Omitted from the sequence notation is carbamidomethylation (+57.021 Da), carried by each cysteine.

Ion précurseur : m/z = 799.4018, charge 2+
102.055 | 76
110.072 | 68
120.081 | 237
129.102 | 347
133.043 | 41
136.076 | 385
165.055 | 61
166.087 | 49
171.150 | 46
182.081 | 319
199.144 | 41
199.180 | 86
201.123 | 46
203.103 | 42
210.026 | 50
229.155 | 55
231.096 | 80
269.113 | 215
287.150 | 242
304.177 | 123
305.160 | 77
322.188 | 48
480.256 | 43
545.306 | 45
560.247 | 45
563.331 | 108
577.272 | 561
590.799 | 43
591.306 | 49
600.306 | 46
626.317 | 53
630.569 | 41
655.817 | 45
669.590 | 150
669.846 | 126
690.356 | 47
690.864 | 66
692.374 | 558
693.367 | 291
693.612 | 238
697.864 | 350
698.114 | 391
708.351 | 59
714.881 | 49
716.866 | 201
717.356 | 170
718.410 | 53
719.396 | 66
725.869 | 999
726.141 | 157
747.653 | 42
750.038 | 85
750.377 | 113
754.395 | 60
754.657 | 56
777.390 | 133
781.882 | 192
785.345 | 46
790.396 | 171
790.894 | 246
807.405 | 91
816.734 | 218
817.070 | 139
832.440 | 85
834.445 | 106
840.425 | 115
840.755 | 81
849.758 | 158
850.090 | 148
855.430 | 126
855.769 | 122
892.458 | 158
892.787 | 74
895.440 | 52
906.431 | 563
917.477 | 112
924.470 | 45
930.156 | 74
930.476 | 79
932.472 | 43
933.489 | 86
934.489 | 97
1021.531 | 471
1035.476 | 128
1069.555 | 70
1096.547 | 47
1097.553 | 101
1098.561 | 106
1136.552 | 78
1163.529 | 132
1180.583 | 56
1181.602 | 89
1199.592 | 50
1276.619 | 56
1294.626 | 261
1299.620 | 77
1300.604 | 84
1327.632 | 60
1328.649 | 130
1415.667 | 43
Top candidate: FRGTDLTDEQIRF
How sure: very high, 99%
Molecular formula: C70H108N20O23; Theoretical neutral mass: 1596.7896 Da; Backbone bonds with an ion: 11 of 12; Protein match: RNA-binding protein 12B (RBM12B, Q8IXT5); Residues: 304-316; Protein's organism: Homo sapiens; Observed mass: 1596.789 Da; Order taken from the database: G3-T4
Labelled peaks:
imm. E: 102.06
imm. F: 120.08
y1: 166.09
b2-17: 287.15
b2: 304.18
y2-17: 305.16
y2: 322.19
b5-17: 560.25
y4: 563.33
b5: 577.27
b6: 690.36
y5: 692.37
b12-17^2: 708.35
b12^2: 716.87
y12-17^2: 717.36
y12^2: 725.87
precursor-18^2: 790.40
precursor-17^2: 790.89
y6: 807.41
b8: 906.43
y8: 1021.53
b9: 1035.48
y9: 1136.55
b10: 1163.53
b11: 1276.62
y11: 1294.63

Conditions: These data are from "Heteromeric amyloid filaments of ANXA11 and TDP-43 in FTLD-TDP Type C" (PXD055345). The sample was sourced from Homo sapiens. The sample: material: prefrontal cortex, sarkosyl-insoluble filament extract; clinical group: FTLD-TDP type C; extract: sarkosyl-insoluble, chymotrypsin digest; fraction: 3. Digestion protease: chymotrypsin. Spectra were acquired by HCD fragmentation; the instrument was Q Exactive Plus.